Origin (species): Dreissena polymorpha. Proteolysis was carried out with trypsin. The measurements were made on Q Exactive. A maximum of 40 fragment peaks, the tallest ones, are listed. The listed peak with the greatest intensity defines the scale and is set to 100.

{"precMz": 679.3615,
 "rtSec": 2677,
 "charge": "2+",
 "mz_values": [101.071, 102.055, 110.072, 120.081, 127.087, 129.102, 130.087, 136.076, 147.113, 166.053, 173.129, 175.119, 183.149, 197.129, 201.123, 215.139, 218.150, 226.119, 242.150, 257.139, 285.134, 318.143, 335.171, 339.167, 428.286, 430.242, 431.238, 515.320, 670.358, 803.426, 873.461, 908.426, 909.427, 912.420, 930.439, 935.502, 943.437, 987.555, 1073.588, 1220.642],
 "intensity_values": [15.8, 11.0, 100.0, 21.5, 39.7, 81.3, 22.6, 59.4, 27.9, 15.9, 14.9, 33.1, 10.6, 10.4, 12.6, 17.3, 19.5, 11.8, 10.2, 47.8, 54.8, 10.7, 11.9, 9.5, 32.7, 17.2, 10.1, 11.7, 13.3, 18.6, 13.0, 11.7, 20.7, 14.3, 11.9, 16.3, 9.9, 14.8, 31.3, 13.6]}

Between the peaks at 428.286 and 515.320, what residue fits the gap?
Peak-to-peak difference 87.034; matches serine (S), residue mass 87.032.

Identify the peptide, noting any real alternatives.
HFSLTEQSPLAK (prob. 0.99)

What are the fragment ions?
101.07	Q immonium
102.06	E immonium
110.07	H immonium
120.08	F immonium
129.10	y1-H2O+
130.09	y1-NH3+
147.11	y1+
197.13	LT-H2O internal
201.12	y2-NH3+
215.14	LT internal
218.15	y2+
257.14	a2+
285.13	b2+
428.29	y4+
515.32	y5+
670.36	p-H2O++
873.46	y8+
912.42	b8-H2O+
930.44	b8+
1073.59	y10+
1220.64	y11+